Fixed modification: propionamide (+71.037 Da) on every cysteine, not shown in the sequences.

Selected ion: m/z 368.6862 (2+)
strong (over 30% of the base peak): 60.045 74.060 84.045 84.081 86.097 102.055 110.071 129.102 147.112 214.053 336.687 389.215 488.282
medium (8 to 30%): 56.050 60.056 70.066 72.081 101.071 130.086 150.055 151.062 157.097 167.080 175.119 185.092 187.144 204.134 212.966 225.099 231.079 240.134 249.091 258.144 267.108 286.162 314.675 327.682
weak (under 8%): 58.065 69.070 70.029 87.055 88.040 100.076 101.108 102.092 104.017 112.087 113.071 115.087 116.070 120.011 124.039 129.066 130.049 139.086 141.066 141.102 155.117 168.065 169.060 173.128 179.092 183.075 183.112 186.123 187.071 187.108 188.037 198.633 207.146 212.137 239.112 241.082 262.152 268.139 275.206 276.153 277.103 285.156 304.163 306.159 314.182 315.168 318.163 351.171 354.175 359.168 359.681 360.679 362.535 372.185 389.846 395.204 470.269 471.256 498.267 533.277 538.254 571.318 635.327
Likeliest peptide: TM[+15.9949]VGQGK
Confidence in the match: 99%
Not ruled out: n/a
Modifications: oxidation on M2
Formula: C29H53N9O11S
Precursor mass error: -0.9 ppm
Explained intensity: 51%
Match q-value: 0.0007
Species: Bos taurus
Neutral mass: 735.358 Da
Matched peaks: 84.08 = Imm-K-NH3, 129.10 = y1-H2O, 488.28 = y5, 74.06 = a1, 84.05 = Imm-Q-NH3, 336.69 = precursor-CH4SO^2+, 147.11 = y1, 389.22 = y4, 249.09 = b2, 204.13 = y2, 130.09 = y1-NH3, 101.07 = Imm-Q, 72.08 = Imm-V, 185.09 = b2-CH4SO, 286.16 = y6-CH4SO^2+, 231.08 = b2-H2O, 315.17 = y3-NH3, 186.12 = y2-H2O, 571.32 = y6-CH4SO, 318.16 = y6^2+, 101.11 = Imm-K, 285.16 = internal VGQ, 314.18 = y3-H2O, 372.19 = y4-NH3, 359.68 = precursor-H2O^2+, 471.26 = y5-NH3, 187.11 = y2-NH3

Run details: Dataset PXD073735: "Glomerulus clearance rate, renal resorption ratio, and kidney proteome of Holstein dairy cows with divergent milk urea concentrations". Species: Bos taurus. The sample: strain: German Holstein; material: kidney cortex and medulla; medium: total mixed ration, 15% crude protein. Enzyme used for proteolysis: trypsin. Measured on Q Exactive HF.